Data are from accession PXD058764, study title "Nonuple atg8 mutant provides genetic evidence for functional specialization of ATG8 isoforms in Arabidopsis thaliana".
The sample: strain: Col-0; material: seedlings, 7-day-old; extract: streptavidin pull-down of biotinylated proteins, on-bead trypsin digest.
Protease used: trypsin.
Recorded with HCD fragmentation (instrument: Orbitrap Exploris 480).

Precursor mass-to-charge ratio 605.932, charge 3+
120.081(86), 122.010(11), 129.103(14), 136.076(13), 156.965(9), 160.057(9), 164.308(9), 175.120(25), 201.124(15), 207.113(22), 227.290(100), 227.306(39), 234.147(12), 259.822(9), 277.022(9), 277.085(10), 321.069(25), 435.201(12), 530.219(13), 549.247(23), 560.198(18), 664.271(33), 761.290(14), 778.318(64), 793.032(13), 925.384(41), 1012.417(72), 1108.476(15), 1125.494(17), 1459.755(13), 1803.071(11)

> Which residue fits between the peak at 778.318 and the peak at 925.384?
The match is phenylalanine (F): gap 147.066, residue mass 147.068.

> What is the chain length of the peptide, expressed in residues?
It has 16 residues.

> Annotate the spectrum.
120.08 imm. F; 122.01 a1; 175.12 y1; 201.12 int SI; 321.07 b3; 435.20 y3; 549.25 y4; 560.20 b6-H2O; 664.27 y5; 761.29 y6-NH3; 778.32 y6; 925.38 y7; 1012.42 y8; 1108.48 y9-NH3; 1125.49 y9

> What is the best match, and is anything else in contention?
C(+45.99)GNVASILSFNDNMER
Conf.: confident